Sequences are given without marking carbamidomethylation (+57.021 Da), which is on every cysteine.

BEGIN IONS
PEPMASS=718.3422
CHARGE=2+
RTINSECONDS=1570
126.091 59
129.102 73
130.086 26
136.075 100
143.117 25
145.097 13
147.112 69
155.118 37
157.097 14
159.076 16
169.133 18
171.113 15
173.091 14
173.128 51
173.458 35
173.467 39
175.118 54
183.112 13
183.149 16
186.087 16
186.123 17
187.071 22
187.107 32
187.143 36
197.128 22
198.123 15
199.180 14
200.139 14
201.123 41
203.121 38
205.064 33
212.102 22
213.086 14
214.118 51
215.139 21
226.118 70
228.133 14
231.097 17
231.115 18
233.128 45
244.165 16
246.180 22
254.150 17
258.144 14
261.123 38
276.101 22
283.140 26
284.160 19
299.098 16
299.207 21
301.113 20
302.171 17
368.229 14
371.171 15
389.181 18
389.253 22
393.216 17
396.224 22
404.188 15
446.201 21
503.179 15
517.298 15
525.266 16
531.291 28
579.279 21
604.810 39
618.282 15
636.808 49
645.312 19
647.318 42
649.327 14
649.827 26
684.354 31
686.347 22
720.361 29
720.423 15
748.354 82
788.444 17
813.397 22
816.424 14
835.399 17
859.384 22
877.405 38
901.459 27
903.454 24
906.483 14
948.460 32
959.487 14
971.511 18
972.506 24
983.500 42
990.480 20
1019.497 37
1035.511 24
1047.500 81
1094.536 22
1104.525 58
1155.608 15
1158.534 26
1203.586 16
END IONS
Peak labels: 136.075 immonium Y, 748.354 y6+, 1047.500 y9+, 129.102 y1-H2O+, 147.112 y1+, 636.808 y11++, 233.128 a2+, 983.500 y9-CH4SO+, 604.810 y11-CH4SO++, 261.123 b2+, 684.354 y6-CH4SO+, 1158.534 y10-NH3+, 130.086 y1-NH3+, 283.140 internal PQG, 396.224 internal PQGI, 859.384 y7-H2O+, 246.180 y2+, 686.347 precursor-CH4SO++, 813.397 y7-CH4SO+, 446.201 b4+, 579.279 y10-H2O++, 990.480 y8+, 389.181 b3+, 393.216 y3+, 525.266 internal PQGIE, 503.179 internal PEEM(ox), 371.171 b3-H2O+
Best match: YPQGIEPEEM(ox)VK (99%)
Molecular formula: C63H98N14O22S
Bond coverage: 8 of 11
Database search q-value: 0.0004
Observed mass: 1434.670 Da
Order not shown by the fragments: I5-E6, P7-E9

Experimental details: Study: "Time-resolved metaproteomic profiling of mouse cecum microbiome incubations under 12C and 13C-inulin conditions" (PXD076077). The proteins were cleaved with trypsin. Note that the data were acquired on Orbitrap Fusion with HCD fragmentation.